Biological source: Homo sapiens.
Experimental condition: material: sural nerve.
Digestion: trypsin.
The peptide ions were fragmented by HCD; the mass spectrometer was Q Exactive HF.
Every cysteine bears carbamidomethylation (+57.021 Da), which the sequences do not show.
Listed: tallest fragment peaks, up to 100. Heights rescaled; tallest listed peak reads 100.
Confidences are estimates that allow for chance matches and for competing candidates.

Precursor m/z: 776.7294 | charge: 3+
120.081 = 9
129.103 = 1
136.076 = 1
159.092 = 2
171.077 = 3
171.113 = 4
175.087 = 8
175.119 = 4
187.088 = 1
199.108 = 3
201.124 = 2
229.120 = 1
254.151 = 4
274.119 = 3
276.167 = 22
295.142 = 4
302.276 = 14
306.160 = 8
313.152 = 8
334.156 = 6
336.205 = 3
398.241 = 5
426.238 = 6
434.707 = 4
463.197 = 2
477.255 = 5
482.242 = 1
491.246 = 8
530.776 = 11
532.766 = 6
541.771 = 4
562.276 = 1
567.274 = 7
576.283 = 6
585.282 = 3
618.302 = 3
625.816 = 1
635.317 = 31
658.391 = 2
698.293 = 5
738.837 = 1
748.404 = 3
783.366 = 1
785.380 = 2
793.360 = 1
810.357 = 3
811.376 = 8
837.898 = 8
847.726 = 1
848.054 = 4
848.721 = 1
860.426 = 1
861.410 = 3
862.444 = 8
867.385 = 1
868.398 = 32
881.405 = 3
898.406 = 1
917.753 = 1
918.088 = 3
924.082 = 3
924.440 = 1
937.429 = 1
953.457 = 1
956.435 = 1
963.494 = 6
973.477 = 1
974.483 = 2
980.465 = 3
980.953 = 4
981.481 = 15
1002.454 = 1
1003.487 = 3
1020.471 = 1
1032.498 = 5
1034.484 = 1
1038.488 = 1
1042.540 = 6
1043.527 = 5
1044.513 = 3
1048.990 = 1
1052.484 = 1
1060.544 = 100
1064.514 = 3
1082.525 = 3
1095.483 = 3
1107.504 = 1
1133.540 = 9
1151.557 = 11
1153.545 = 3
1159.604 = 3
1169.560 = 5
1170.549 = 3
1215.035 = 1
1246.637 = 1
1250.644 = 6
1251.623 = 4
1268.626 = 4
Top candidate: VVHCSDLGLTSVPTNIPFDTR (confident)
Modified residues: only the fixed ones | Calculated mass: 2327.1580 Da | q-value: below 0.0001 | Protein: Asporin (ASPN, Q9BXN1) | Residues the ladder does not order: V1-H3, C4-D6, P17-D19
Ions assigned:
y(1) 175.119
y(2) 276.167
y(5) 635.317
y(6) 748.404
y(7) 862.444
y(8) 963.494
y(8)²⁺ 482.242
y(9) 1060.544
y(9)²⁺ 530.776
y(10) 1159.604
y(11) 1246.637
b(3) 336.205
b(6) 698.293
b(7) 811.376
b(8) 868.398
b(8)²⁺ 434.707
b(9) 981.481
b(9)²⁺ 491.246
b(10) 1082.525
b(10)²⁺ 541.771
b(11) 1169.560
b(11)²⁺ 585.282
b(12) 1268.626
y(9)-H2O 1042.540
y(9)-NH3 1043.527
b(7)-H2O 793.360
b(10)-H2O 1064.514
b(10)-H2O²⁺ 532.766
b(11)-H2O 1151.557
b(11)-H2O²⁺ 576.283
b(12)-H2O²⁺ 625.816
internal LG 171.113
internal PT 199.108
internal DL-CO 201.124
internal DL 229.120
internal PTN-H2O 295.142
internal PTN 313.152
internal PTNI 426.238
F immonium 120.081